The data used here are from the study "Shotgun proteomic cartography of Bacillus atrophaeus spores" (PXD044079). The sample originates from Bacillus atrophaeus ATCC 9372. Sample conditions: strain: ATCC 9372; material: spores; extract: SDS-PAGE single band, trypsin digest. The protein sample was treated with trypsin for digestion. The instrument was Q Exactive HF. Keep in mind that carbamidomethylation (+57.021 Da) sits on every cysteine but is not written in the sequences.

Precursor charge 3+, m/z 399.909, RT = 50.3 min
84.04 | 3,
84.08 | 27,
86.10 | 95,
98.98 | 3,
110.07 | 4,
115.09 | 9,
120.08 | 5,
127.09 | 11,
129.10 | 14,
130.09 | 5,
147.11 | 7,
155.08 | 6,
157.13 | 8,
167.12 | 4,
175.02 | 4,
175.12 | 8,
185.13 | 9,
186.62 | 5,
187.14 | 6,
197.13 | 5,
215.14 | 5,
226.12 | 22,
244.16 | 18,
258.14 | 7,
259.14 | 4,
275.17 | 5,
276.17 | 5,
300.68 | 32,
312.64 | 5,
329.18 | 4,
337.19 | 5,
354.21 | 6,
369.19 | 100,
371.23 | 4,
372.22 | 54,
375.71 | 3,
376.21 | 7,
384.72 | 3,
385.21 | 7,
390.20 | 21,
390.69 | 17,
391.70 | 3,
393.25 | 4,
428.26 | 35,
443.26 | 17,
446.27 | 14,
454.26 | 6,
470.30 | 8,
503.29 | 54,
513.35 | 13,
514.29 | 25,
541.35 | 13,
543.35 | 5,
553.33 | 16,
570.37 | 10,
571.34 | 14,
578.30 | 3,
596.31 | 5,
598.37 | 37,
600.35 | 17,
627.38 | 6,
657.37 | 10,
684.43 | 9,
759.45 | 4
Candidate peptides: {"KLEVTLAAPQK": 0.90}
Modifications: none; Formula: C54H96N14O16; Calculated mass: 1196.7129 Da; Explained intensity: 37%; Backbone bonds with an ion: 8 of 10; Residues the ladder does not order: K1-E3
Labelled peaks:
84.04,immonium E-H2O
84.08,immonium K-NH3
86.10,immonium L/I
129.10,y1-H2O
130.09,y1-NH3
147.11,y1
186.62,y3++
258.14,y2-NH3
275.17,y2
354.21,y3-H2O
371.23,b3
372.22,y3
443.26,y4
470.30,b4
514.29,y5
543.35,a5
553.33,b5-H2O
571.34,b5
627.38,y6
684.43,b6
Probably co-isolated: RLSALGPGGLTR/3 at m/z 399.91, with y1 175.12, y2 276.17, b4 428.26, y4 446.27, y5 503.29, b5 541.35, b6 598.37, y6 600.35, y7 657.37